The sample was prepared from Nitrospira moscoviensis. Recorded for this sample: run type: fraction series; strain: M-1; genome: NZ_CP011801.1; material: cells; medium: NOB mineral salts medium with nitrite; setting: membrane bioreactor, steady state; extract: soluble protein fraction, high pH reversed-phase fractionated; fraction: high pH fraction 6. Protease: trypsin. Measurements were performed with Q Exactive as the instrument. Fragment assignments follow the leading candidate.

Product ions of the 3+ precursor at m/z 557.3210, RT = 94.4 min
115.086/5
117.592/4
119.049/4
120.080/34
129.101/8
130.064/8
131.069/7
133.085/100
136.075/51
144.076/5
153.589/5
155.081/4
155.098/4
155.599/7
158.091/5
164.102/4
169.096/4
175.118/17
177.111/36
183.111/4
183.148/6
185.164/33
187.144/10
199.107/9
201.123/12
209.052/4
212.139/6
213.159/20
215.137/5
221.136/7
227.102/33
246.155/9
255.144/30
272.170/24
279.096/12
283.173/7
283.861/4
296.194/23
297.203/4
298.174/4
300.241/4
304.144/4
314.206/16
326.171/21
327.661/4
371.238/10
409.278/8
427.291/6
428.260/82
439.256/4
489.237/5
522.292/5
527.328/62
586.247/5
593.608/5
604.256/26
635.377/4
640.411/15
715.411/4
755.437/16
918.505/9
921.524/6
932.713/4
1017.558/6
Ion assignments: 136.075 [imm Y], 158.091 [y1-NH3], 175.118 [y1], 183.111 [internal-VT-H2O], 185.164 [a2], 187.144 [internal-TL-CO], 199.107 [internal-PE-CO], 201.123 [internal-VT], 213.159 [b2], 215.137 [internal-TL], 227.102 [internal-PE], 255.144 [y2-NH3], 272.170 [y2], 279.096 [internal-YD], 296.194 [b3-H2O], 314.206 [b3], 326.171 [internal-PEV], 371.238 [y3], 409.278 [b4-H2O], 427.291 [b4], 428.260 [y4], 439.256 [internal-LPEV], 527.328 [y5], 604.256 [internal-PEVYD], 635.377 [b6-H2O], 640.411 [y6], 755.437 [y7], 918.505 [y8], 1017.558 [y9]
Possible identities:
1. IVTLPEVYDIVGVPR 0.99
Molecular formula: C78H128N18O22 | Intensity explained: 63% | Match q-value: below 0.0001 | Order not fixed by the main ion series: I1-V2, P5-E6